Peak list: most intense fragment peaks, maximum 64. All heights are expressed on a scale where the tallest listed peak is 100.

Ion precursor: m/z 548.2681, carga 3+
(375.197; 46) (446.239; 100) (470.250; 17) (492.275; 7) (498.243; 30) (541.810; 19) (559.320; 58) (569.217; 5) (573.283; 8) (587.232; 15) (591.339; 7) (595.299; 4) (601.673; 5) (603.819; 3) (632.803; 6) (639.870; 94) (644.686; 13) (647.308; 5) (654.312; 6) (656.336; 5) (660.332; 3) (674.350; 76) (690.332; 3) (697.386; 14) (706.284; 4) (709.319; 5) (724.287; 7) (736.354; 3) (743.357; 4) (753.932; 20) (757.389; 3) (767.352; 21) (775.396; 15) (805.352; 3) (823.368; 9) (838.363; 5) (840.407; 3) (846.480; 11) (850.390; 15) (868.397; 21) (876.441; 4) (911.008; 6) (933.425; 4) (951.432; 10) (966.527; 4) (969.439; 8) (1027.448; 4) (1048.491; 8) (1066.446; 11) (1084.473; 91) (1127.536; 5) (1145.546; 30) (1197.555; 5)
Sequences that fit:
* GGFVHPGDTTDLAAER | 0.99
Backbone bonds with an ion: 8 of 15
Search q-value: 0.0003
Observed mass: 1641.782 Da
Stretches of unproven order: G1-H5, G7-D8, A14-R16
Assigned peaks:
(375.197; 46)[y3] (446.239; 100)[y4] (470.250; 17)[a5] (492.275; 7)[unknown] (498.243; 30)[b5] (541.810; 19)[unknown] (559.320; 58)[y5] (569.217; 5)[unknown] (573.283; 8)[y11++] (587.232; 15)[int. PGDTTD] (591.339; 7)[unknown] (595.299; 4)[b6] (601.673; 5)[unknown] (603.819; 3)[unknown] (632.803; 6)[y12-H2O++] (639.870; 94)[unknown] (644.686; 13)[unknown] (647.308; 5)[unknown] (654.312; 6)[unknown] (656.336; 5)[y6-H2O] (660.332; 3)[unknown] (674.350; 76)[y6] (690.332; 3)[unknown] (697.386; 14)[unknown] (706.284; 4)[unknown] (709.319; 5)[unknown] (724.287; 7)[unknown] (736.354; 3)[unknown] (743.357; 4)[unknown] (753.932; 20)[unknown] (757.389; 3)[y7-H2O] (767.352; 21)[b8] (775.396; 15)[y7] (805.352; 3)[unknown] (823.368; 9)[unknown] (838.363; 5)[unknown] (840.407; 3)[a9] (846.480; 11)[unknown] (850.390; 15)[b9-H2O] (868.397; 21)[b9] (876.441; 4)[y8] (911.008; 6)[unknown] (933.425; 4)[unknown] (951.432; 10)[b10-H2O] (966.527; 4)[unknown] (969.439; 8)[b10] (1027.448; 4)[unknown] (1048.491; 8)[y10] (1066.446; 11)[b11-H2O] (1084.473; 91)[b11] (1127.536; 5)[y11-H2O] (1145.546; 30)[y11] (1197.555; 5)[b12]

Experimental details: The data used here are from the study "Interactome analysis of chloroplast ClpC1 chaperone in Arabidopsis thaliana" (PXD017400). Sample species: Arabidopsis thaliana. Experimental condition: material: rosette leaf, StrepTactin affinity eluate. Digestion of the proteins employed trypsin. Run on Q Exactive.